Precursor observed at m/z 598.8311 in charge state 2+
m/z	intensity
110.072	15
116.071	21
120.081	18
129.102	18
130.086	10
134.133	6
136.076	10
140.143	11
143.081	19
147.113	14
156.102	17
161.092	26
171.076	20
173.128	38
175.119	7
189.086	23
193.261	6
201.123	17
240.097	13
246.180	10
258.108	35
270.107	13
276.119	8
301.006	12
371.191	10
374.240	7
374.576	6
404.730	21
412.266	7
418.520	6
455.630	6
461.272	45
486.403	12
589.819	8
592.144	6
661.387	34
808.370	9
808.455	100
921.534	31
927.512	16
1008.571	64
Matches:
1. STSLFK[Lactyl]SGGLK [0.90]
Mods: lactylation on K6; Measured neutral mass: 1195.648 Da
Ion assignments:
y7: 808.455
y9: 1008.571
y5: 461.272
internal SL-CO: 173.128
b3-H2O: 258.108
y6: 661.387
y8: 921.534
a2: 161.092
b2: 189.086
y7^2: 404.730
b2-H2O: 171.076
y1-H2O: 129.102
F immonium: 120.081
internal SL: 201.123
y1: 147.113
y1-NH3: 130.086
b4-H2O: 371.191
b3: 276.119
parent-H2O^2: 589.819
y4: 374.240

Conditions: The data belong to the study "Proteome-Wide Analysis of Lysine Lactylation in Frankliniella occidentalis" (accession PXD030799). Species sampled: Frankliniella sp. BIOUG14947-G11. Protease for the digest: trypsin. Instrument and fragmentation method: Q Exactive HF, HCD.